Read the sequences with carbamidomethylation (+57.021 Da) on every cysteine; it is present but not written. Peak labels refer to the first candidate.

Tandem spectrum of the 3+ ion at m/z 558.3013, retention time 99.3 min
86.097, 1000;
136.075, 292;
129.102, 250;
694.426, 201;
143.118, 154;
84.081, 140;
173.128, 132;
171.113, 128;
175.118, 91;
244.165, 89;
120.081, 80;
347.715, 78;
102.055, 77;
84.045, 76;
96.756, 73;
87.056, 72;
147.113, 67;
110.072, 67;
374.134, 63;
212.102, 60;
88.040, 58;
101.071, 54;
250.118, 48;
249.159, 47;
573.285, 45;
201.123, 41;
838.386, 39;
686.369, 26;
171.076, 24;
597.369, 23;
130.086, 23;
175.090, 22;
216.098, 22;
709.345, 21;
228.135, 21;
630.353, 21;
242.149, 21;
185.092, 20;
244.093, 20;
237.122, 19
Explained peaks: 84.045 [immonium E-H2O], 84.081 [immonium K-NH3], 86.097 [immonium L/I], 87.056 [immonium N], 101.071 [immonium Q], 102.055 [immonium E], 129.102 [y1-H2O], 130.086 [y1-NH3], 136.075 [immonium Y], 143.118 [a2], 147.113 [y1], 171.113 [b2], 173.128 [int(SL-CO)], 201.123 [int(SL)], 216.098 [int(NE-CO)], 242.149 [y4-NH3²⁺], 244.093 [int(NE)], 244.165 [y2], 347.715 [y6²⁺], 597.369 [y5], 630.353 [y11²⁺], 694.426 [y6]
Putative peptide: LGNESLTYTPPKQPK
Probability correct: 90%
Alternative assignments: none
Modifications: none; Chemical formula: C75H121N19O24; Share of listed intensity explained: 78%; Bond coverage: 6 of 14; Precursor neutral mass: 1671.882 Da; Order not fixed by the main ion series: L1-G2, N3-E4, S5-T9, P11-Q13

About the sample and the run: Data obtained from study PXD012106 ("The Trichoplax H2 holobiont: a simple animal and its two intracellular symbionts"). Organism of origin: Trichoplax sp. H2. Sample details: material: whole animals. Protein digestion was performed with trypsin. MS2 spectra: HCD, acquired on Q Exactive.